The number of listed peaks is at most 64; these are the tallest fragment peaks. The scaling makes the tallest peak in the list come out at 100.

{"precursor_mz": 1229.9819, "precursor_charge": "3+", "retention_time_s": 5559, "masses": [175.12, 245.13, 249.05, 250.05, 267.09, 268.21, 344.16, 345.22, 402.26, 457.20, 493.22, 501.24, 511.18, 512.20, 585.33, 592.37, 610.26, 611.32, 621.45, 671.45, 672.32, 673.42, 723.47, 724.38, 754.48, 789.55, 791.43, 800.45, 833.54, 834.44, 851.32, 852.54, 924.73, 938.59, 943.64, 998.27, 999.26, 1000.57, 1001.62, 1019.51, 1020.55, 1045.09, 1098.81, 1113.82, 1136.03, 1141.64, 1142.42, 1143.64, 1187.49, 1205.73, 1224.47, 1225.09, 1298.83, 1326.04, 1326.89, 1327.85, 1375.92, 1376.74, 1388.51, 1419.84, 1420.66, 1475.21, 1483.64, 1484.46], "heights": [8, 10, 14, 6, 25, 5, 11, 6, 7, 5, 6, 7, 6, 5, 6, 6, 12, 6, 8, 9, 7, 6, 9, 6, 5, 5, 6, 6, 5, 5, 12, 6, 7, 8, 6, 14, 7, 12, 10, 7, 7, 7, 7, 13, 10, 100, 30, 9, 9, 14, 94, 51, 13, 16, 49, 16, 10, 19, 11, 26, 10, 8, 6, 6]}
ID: EHPFVLQSVGGQTLTVFTESSSDKLSLEGIVVQR 99%
Modified residues: none
Cleavages seen: 17 of 33
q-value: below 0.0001
Protein match: General transcription factor IIF subunit 2 (Gtf2f2, Q8R0A0)
Protein positions: 80-113
Observed mass: 3686.924 Da
Assignments:
y1 175.12
y3 402.26
y4 501.24
y6 671.45
y7 800.45
y8 2+ 457.20
y9 1000.57
y11 2+ 621.45
y17 2+ 924.73
y18 2+ 998.27
y25 2+ 1326.04
y26 2+ 1375.92
y32 3+ 1141.64
b2 267.09
b4 511.18
b5 610.26
b6 723.47
b7 851.32
b8 938.59
b26 2+ 1388.51
b2-H2O 249.05
b4-H2O 493.22
b5-H2O 592.37
b9-H2O 1019.51
y10 or b21-H2O 2+ 1113.82
b5 isotope 611.32
b6 isotope 724.38

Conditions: Species sampled: Mus musculus. Conditions of this sample: strain: TX1072 female embryonic stem cell line or derived clone; material: embryonic stem cell nuclear extract; extract: anti-FLAG immunoprecipitation, on-bead digest. The protease here was trypsin. Fragmentation by HCD; spectra measured on Orbitrap Fusion. Fragments were measured at unit resolution, so match them within 0.5 m/z.